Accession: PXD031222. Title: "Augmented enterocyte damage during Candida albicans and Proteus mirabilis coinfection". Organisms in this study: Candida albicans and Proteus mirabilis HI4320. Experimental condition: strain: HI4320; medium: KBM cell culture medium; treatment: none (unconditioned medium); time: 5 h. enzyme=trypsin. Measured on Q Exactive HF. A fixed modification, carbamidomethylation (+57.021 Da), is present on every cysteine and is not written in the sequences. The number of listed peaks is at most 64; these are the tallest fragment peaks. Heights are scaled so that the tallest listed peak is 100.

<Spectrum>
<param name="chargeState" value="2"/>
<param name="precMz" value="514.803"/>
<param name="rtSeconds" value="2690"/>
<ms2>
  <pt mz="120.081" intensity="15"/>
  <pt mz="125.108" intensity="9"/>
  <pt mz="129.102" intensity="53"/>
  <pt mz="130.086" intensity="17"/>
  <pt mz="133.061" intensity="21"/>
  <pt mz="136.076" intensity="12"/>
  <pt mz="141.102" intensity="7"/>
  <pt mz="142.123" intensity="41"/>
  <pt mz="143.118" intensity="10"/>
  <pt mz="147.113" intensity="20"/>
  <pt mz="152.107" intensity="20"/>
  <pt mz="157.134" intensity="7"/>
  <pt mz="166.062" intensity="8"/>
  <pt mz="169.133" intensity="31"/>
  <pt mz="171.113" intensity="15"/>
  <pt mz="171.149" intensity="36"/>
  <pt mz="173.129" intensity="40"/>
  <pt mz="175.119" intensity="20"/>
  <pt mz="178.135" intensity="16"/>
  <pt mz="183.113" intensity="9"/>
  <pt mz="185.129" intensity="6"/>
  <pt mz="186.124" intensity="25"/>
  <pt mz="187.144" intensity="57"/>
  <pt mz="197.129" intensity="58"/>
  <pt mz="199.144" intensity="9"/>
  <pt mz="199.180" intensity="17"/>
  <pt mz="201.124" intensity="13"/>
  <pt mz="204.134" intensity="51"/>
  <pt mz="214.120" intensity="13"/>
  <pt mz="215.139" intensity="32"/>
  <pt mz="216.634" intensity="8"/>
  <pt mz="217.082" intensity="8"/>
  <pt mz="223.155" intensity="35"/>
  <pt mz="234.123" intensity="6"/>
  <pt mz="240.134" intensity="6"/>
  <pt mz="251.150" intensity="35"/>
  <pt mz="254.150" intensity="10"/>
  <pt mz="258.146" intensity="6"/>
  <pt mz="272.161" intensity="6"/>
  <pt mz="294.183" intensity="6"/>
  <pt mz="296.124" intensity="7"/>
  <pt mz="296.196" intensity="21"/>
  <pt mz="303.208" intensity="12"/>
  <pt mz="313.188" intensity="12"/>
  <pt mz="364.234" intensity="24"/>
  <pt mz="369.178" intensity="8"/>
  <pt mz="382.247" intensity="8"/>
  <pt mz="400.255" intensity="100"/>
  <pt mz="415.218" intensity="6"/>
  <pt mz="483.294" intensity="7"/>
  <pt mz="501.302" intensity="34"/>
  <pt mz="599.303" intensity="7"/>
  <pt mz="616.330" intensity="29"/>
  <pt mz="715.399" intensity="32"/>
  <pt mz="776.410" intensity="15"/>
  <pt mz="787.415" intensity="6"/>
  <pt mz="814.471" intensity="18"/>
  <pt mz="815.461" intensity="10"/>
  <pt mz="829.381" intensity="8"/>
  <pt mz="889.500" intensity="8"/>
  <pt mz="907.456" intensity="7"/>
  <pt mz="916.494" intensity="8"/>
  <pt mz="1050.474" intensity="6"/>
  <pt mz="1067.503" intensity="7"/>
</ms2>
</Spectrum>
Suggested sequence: LTVVDTPVGK (99%)
Mods: none
Molecular formula: C46H81N11O15
Theoretical neutral mass: 1027.5914 Da
Cleavages seen: 7 of 9
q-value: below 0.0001
Precursor neutral mass: 1027.591 Da
Marked peaks:
400.255,y4
197.129,b2-18
187.144,a2
129.102,y1-18
204.134,y2
173.129,internal TV-28
171.149,internal VV-28
501.302,y5
715.399,y7
215.139,b2
616.330,y6
186.124,y2-18
296.196,b3-18
147.113,y1
814.471,y8
130.086,y1-17
201.124,internal TV
254.150,internal PVG
183.113,internal TV-18
199.144,internal VV
217.082,internal DT
382.247,y4-18
483.294,y5-18
599.303,y6-17
415.218,internal TVVD